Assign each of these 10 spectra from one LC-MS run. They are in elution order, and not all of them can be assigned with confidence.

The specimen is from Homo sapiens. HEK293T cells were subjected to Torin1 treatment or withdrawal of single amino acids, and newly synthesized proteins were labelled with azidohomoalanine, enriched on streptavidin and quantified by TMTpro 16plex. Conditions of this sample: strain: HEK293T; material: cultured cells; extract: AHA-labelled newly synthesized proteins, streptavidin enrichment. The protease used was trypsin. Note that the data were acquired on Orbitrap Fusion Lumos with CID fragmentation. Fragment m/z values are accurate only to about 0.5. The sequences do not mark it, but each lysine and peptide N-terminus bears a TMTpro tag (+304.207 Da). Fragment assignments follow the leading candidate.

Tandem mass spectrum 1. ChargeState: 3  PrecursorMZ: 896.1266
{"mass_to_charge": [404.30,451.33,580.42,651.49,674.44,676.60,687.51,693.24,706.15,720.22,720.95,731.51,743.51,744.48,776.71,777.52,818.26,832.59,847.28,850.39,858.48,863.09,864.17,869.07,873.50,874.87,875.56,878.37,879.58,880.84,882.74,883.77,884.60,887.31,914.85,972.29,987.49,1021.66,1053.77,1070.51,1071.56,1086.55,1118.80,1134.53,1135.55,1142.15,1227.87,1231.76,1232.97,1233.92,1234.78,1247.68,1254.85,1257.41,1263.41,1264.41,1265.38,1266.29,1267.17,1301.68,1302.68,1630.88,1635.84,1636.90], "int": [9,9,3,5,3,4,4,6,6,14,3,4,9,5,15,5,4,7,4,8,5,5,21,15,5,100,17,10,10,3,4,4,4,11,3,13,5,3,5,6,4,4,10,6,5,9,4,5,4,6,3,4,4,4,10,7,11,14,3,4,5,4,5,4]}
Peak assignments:
| m/z | ion |
|---|---|
| 451.33 | y_1 |
| 580.42 | y_2 |
| 743.51 | y_3 |
| 858.48 | y_4 |
| 987.49 | y_5 |
| 1134.53 | y_6 |
| 1247.68 | y_7 |
| 879.58 | y_11++ |
| 1142.15 | y_16++ |
| 404.30 | b_1 |
| 687.51 | b_4 |
| 1302.68 | b_9 |
| 720.22 | b_10++ |
| 776.71 | b_11++ |
| 850.39 | b_12++ |
| 972.29 | b_14++ |
| 1118.80 | b_16++ |
| 744.48 | y_3 iso1 |
| 1135.55 | y_6 iso1 |
Putative IDs:
  VLAVNQEN(deam)EHLM(ox)EDYEK, 0.60
  VLAVNQ(deam)ENEHLM(ox)EDYEK, 0.15
  VLAVN(deam)QENEHLM(ox)EDYEK, 0.10
The site of the modification is ambiguous.
Protein's organism: Homo sapiens

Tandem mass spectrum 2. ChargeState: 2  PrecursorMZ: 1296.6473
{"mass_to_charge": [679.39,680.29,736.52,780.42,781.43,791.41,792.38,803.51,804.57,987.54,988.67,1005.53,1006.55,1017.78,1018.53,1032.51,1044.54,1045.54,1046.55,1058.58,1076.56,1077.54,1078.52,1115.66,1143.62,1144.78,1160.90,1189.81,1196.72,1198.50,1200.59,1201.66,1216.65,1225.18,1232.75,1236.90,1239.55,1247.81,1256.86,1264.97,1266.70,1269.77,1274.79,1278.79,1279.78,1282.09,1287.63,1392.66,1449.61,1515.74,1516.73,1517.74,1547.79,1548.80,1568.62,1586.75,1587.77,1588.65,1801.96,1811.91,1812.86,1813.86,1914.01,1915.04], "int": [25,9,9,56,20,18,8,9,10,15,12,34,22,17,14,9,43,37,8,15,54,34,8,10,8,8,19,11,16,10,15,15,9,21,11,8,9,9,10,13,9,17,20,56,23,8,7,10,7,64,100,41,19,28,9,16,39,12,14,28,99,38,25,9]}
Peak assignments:
| m/z | ion |
|---|---|
| 791.41 | y_9 |
| 1044.54 | y_12 |
| 1143.62 | y_13 |
| 1200.59 | y_14 |
| 1515.74 | y_17 |
| 1586.75 | y_18 |
| 1811.91 | y_20 |
| 679.39 | b_4 |
| 780.42 | b_5 |
| 1005.53 | b_7 |
| 1076.56 | b_8 |
| 1547.79 | b_13 |
| 1058.58 | b_8-H2O |
| 1587.77 | b_14-NH3 |
| 987.54 | y_11 or b_7-H2O |
| 680.29 | b_4 iso1 |
| 781.43 | b_5 iso1 |
| 792.38 | y_9 iso1 |
| 1006.55 | b_7 iso1 |
| 1077.54 | b_8 iso1 |
| 1144.78 | y_13 iso1 |
| 1201.66 | y_14 iso1 |
| 1588.65 | b_14-NH3 iso1 |
Putative IDs:
  TGSETPQAPMSGVGPVSGGPGGFGR selected as M+1, 0.50
  TGSETPQ(deam)APMSGVGPVSGGPGGFGR, 0.35
The 1 Da shift has two readings: isotope or deamidation.
Protein's organism: Homo sapiens

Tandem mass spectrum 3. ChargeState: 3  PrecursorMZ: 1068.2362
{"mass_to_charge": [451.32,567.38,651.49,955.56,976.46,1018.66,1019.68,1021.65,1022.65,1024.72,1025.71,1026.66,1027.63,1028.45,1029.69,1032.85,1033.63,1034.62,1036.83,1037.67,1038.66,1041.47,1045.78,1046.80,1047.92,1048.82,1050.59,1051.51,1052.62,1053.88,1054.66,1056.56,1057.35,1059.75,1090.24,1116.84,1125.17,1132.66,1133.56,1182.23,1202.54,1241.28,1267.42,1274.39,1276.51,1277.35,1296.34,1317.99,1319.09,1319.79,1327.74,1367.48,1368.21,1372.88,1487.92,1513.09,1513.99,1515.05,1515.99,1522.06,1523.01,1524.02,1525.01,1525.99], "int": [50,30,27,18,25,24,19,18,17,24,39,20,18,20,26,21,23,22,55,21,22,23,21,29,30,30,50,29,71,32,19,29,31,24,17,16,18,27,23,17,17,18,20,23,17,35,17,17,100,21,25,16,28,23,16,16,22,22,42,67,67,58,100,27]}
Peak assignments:
| m/z | ion |
|---|---|
| 451.32 | y_1 |
| 651.49 | y_3 |
| 1025.71 | y_7 |
| 1125.17 | y_18++ |
| 1182.23 | y_19++ |
| 1319.09 | y_22++ |
| 567.38 | b_2 |
| 1026.66 | y_7 iso1 |
Putative IDs:
  FDGSENRPFSPSPLN(deam)NISSTVTVK, 0.20
  FDGSEN(deam)RPFSPSPLNNISSTVTVK, 0.15
  FDGSENRPFSPSPLNN(deam)ISSTVTVK, 0.10
The site of the modification is ambiguous.

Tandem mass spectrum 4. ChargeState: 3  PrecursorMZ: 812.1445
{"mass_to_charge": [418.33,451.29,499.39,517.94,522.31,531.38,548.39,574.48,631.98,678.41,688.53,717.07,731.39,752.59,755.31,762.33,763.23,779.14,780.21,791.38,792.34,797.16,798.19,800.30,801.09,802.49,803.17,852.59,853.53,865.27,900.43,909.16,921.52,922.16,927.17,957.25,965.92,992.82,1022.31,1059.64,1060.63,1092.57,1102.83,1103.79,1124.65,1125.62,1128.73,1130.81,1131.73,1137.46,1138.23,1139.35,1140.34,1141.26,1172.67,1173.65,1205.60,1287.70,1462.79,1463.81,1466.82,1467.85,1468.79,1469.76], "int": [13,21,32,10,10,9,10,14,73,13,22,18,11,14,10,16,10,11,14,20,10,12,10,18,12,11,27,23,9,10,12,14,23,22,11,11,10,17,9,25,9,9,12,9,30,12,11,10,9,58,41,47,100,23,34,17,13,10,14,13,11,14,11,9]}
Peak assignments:
| m/z | ion |
|---|---|
| 731.39 | y_6 |
| 802.49 | y_7 |
| 1059.64 | y_10 |
| 1172.67 | y_11 |
| 1287.70 | y_12 |
| 921.52 | b_3 |
| 517.94 | b_4++ |
| 574.48 | b_5++ |
| 631.98 | b_6++ |
| 688.53 | b_7++ |
| 717.07 | b_8++ |
| 752.59 | b_9++ |
| 852.59 | b_11++ |
| 909.16 | b_12++ |
| 965.92 | b_13++ |
| 1022.31 | y_16++ or b_14-H2O++ |
| 1130.81 | b_16++ or b_5-NH3 |
| 1060.63 | y_10 iso1 |
| 1173.65 | y_11 iso1 |
Putative IDs:
  SKPILDLGAEALIMQAR, 0.99
Calculated monoisotopic mass: 2433.4274 Da | Protein's organism: Homo sapiens | Cleavage: one end was not made by the enzyme

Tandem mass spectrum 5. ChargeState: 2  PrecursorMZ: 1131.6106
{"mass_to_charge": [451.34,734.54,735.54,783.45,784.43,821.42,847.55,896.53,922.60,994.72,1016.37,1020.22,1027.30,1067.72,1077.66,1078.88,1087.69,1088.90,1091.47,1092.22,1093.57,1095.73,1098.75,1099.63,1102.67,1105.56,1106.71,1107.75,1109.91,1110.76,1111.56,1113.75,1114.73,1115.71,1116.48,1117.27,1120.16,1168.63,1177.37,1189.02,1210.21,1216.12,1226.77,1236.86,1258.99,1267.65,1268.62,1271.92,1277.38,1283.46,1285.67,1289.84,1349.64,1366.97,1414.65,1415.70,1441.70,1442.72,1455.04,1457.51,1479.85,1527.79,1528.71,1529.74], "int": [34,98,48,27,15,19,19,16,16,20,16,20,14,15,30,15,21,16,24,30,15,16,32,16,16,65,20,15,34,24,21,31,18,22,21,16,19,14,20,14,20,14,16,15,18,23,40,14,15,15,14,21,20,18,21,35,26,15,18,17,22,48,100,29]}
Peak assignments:
| m/z | ion |
|---|---|
| 451.34 | y_1 |
| 734.54 | y_3 |
| 847.55 | y_4 |
| 994.72 | y_5 |
| 1109.91 | y_6 |
| 783.45 | b_4 |
| 896.53 | b_5 |
| 1267.65 | b_8 |
| 1414.65 | b_9 |
| 1527.79 | b_10 |
| 735.54 | y_3 iso1 |
| 784.43 | b_4 iso1 |
| 1110.76 | y_6 iso1 |
Putative IDs:
  DFTDIQQDFLPWK selected as M+1, 0.65
  DFTDIQQ(deam)DFLPWK, 0.20
  DFTDIQ(deam)QDFLPWK, 0.10
The 1 Da shift has two readings: isotope or deamidation.
Protein's organism: Homo sapiens

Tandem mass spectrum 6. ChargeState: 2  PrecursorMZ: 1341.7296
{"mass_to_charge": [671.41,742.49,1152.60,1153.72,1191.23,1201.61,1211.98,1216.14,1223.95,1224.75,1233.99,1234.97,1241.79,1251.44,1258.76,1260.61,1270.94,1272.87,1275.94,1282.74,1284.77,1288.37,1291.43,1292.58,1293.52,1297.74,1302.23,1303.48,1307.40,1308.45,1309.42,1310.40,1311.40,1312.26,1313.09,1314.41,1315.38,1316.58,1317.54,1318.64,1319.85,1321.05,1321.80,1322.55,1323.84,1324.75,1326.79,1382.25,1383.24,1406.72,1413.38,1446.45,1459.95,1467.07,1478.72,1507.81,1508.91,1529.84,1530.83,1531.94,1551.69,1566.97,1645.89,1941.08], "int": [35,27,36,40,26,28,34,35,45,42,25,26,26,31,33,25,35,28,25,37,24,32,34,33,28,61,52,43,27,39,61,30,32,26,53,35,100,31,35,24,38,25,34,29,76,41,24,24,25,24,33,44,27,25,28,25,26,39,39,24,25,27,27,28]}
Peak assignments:
| m/z | ion |
|---|---|
| 671.41 | y_3 |
| 742.49 | y_4 |
| 1258.76 | y_9 |
| 1529.84 | y_12 |
| 1152.60 | b_8 |
| 1153.72 | y_8-H2O |
| 1241.79 | y_9-NH3 |
| 1406.72 | b_11-NH3 |
| 1530.83 | y_12 iso1 |
Putative IDs:
  VTIAQGYDALSSMANIAGYK selected as M+1, 0.65
  VTIAQGYDALSSMAN(deam)IAGYK, 0.10
The 1 Da shift has two readings: isotope or deamidation.

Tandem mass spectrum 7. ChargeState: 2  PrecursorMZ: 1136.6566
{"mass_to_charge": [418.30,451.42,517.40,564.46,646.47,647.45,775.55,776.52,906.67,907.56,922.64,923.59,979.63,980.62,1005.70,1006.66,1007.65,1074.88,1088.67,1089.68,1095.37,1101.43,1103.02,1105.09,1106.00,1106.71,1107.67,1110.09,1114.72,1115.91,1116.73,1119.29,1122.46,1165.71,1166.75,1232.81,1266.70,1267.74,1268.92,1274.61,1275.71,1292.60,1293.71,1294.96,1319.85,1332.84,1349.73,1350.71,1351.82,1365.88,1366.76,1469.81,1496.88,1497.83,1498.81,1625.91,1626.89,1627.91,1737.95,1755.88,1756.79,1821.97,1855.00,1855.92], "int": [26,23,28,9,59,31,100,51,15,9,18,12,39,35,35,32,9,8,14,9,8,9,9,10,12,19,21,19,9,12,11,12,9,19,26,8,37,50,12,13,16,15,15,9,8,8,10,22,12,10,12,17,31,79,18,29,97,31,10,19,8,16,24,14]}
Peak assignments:
| m/z | ion |
|---|---|
| 451.42 | y_1 |
| 564.46 | y_2 |
| 923.59 | y_5 |
| 980.62 | y_6 |
| 1166.75 | y_7 |
| 1267.74 | y_8 |
| 1366.76 | y_9 |
| 1626.89 | y_11 |
| 1755.88 | y_12 |
| 1855.00 | y_13 |
| 418.30 | b_1 |
| 517.40 | b_2 |
| 646.47 | b_3 |
| 906.67 | b_5 |
| 1005.70 | b_6 |
| 1106.71 | b_7 |
| 1349.73 | b_9 |
| 1496.88 | b_10 |
| 1821.97 | b_13 |
| 1737.95 | y_12-H2O |
| 1088.67 | b_7-H2O |
| 1332.84 | b_9-NH3 |
| 647.45 | b_3 iso1 |
| 907.56 | b_5 iso1 |
| 1089.68 | b_7-H2O iso1 |
| 1268.92 | y_8 iso1 |
| 1627.91 | y_11 iso1 |
| 1756.79 | y_12 iso1 |
| 1855.92 | y_13 iso1 |
Putative IDs:
  IVEPYVTWGFPN(deam)LK, 0.65
  IVEPYVTWGFPNLK selected as M+1, 0.25
The 1 Da shift has two readings: isotope or deamidation.
Protein's organism: Homo sapiens

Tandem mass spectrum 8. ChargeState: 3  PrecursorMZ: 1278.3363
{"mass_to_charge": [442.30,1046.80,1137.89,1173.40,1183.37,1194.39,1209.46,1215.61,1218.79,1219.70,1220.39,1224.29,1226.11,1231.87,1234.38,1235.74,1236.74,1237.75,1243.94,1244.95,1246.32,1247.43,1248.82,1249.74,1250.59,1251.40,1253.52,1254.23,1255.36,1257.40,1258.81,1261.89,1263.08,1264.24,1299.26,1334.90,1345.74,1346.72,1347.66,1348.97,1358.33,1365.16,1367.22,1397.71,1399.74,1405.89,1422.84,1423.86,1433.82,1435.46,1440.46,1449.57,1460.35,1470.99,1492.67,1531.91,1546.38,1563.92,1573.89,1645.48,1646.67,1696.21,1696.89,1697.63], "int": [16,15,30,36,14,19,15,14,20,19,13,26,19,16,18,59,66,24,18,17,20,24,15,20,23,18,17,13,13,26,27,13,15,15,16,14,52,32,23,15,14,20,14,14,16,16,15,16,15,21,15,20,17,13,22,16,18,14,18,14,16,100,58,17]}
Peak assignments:
| m/z | ion |
|---|---|
| 442.30 | y_4 |
| 1235.74 | y_12 |
| 1334.90 | y_13 |
| 1215.61 | y_22++ |
| 1345.74 | b_10 |
| 1531.91 | b_12 |
| 1249.74 | b_20++ |
| 1299.26 | b_21++ |
| 1696.21 | b_29++ |
| 1218.79 | y_12-NH3 or a_9 |
| 1646.67 | b_13 or b_28++ |
| 1346.72 | b_10 iso1 |
Putative IDs:
  AVENTVQEAVGQ(deam)DEAVYMEEVPLALTAQVPGLR selected as M+1, 0.30
  AVENTVQEAVGQDEAVYMEEVPLALTAQVPGLR selected as M+2, 0.25
  AVEN(deam)TVQEAVGQDEAVYMEEVPLALTAQVPGLR selected as M+1, 0.20
The 1 Da shift has two readings: isotope or deamidation.

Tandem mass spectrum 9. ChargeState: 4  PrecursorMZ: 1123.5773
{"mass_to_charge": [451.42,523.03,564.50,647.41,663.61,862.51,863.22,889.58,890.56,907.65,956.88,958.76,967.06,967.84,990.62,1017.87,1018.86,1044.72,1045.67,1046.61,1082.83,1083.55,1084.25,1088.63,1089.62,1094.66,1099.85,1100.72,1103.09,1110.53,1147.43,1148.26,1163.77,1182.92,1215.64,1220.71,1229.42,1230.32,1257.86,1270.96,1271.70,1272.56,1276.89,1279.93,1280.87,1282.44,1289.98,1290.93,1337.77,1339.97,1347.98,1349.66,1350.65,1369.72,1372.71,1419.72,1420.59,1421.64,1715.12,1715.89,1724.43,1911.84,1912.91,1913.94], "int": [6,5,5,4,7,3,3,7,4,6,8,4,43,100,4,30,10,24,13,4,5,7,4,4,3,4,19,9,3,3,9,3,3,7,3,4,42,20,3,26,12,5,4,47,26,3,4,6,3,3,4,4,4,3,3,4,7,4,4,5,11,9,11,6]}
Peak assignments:
| m/z | ion |
|---|---|
| 451.42 | y_1 |
| 564.50 | y_2 |
| 663.61 | y_3 |
| 1044.72 | y_7 |
| 523.03 | y_7++ |
| 967.06 | y_15++ |
| 1017.87 | y_16++ |
| 1147.43 | y_18++ |
| 1182.92 | y_19++ |
| 1339.97 | y_22++ |
| 1088.63 | b_6 |
| 1099.85 | b_17++ |
| 1229.42 | b_19++ |
| 1279.93 | b_20++ |
| 1724.43 | b_28++ |
| 1220.71 | b_19-H2O++ |
| 1045.67 | y_7 iso1 |
| 1089.62 | b_6 iso1 |
Putative IDs:
  MLDNFYN(deam)FASSFAVSQAQMTPSPSEMFIPANVVLK, 0.45
  MLDN(deam)FYNFASSFAVSQAQMTPSPSEMFIPANVVLK, 0.40
Protein's organism: Homo sapiens

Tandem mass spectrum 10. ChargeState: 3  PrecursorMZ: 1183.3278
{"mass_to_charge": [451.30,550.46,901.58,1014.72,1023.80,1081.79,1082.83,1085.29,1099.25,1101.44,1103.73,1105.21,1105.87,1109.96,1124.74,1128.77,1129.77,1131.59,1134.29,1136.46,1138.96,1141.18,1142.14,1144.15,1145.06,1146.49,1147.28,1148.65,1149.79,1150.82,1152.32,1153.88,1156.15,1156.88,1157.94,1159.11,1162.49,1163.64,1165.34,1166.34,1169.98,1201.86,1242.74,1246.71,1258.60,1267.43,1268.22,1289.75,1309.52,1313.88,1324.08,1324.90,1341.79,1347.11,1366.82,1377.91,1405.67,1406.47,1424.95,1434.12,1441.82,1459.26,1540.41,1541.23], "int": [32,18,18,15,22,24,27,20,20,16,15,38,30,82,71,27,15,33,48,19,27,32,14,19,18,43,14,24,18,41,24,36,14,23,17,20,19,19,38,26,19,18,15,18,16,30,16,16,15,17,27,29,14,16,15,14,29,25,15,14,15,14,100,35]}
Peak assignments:
| m/z | ion |
|---|---|
| 451.30 | y_1 |
| 550.46 | y_2 |
| 901.58 | y_5 |
| 1014.72 | y_6 |
| 1309.52 | b_10 |
| 1153.88 | b_21++ |
| 1267.43 | b_23++ |
| 1324.08 | b_24++ |
| 1405.67 | b_25++ |
| 1366.82 | y_10-H2O |
| 1201.86 | b_22-H2O++ |
Putative IDs:
  SEAVGMSNQTDLLALGTAVGSILLYSTVK selected as M+1, 0.75